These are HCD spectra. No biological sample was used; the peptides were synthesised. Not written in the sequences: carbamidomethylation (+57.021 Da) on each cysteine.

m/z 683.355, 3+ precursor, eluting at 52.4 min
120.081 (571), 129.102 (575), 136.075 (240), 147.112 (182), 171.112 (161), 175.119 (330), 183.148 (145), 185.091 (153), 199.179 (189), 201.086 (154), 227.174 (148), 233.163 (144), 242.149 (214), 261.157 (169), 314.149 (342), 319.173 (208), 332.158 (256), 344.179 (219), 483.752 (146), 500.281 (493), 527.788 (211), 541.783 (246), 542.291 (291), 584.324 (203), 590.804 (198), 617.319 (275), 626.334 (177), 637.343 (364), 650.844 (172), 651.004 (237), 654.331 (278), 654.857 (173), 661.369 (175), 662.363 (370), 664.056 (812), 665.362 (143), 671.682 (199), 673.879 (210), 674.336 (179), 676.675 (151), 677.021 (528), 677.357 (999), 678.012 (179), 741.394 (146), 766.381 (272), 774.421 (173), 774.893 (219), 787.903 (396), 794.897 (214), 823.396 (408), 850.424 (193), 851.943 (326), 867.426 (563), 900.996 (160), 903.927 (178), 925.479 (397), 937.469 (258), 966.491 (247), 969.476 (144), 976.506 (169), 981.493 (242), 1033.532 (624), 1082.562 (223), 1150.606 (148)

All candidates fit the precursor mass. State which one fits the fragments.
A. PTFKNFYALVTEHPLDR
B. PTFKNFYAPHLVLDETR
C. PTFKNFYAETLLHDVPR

PTFKNFYALVTEHPLDR (A). Compare the matched b and y ions: 17 for A, 7 for B and 7 for C.

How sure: 0.99
Peak assignments: 120.08 imm. F; 136.08 imm. Y; 171.11 a2; 175.12 y1; 319.17 y5++; 483.75 y8++; 500.28 y4; 541.78 b9++; 617.32 y15+++; 637.34 y5; 651.00 y16+++; 677.36 parent-H2O+++; 766.38 y6; 774.89 b13++; 787.90 y13++; 851.94 y14++; 867.43 y7; 925.48 y15++; 937.47 b16++; 966.49 y8; 969.48 b8; 1082.56 b9; 1150.61 y10